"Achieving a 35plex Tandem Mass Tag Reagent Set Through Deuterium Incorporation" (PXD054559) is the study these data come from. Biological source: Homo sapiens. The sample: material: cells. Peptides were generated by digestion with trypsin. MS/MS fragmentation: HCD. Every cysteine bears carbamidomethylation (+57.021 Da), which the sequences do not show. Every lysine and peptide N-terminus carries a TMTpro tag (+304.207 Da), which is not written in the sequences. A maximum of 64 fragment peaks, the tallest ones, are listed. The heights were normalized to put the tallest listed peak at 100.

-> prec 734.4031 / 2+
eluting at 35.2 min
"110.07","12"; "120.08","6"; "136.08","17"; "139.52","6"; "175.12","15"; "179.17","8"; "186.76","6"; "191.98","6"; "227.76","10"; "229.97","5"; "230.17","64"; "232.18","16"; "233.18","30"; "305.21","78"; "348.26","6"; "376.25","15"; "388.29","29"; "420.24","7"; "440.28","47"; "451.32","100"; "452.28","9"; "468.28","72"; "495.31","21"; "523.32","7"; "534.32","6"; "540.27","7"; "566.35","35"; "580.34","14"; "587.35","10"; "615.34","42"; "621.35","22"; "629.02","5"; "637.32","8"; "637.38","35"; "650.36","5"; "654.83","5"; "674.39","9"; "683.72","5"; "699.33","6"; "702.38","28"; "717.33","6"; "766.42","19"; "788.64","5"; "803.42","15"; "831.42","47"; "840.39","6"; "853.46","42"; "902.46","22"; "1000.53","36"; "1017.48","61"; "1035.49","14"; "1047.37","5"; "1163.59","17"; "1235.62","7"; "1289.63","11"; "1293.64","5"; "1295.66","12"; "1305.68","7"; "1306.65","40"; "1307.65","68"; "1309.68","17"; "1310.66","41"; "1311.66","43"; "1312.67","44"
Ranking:
#1 YFSEADK (confidence 0.99)
Molecular formula: C55[13C]14H104N10[15N]4O20 | Monoisotopic mass: 1466.7902 Da | Mass error: +1.0 ppm | Matched intensity: 51% | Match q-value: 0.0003
Fragment annotation: 451.32 -> y1; 305.21 -> intact tag; 468.28 -> b1; 1017.48 -> b6; 831.42 -> b4; 440.28 -> a1; 615.34 -> b2; 853.46 -> y5; 1000.53 -> y6; 637.38 -> y3; 566.35 -> y2; 702.38 -> b3; 902.46 -> b5; 766.42 -> y4; 136.08 -> imm Y; 803.42 -> a4; 587.35 -> a2; 674.39 -> a3; 120.08 -> imm F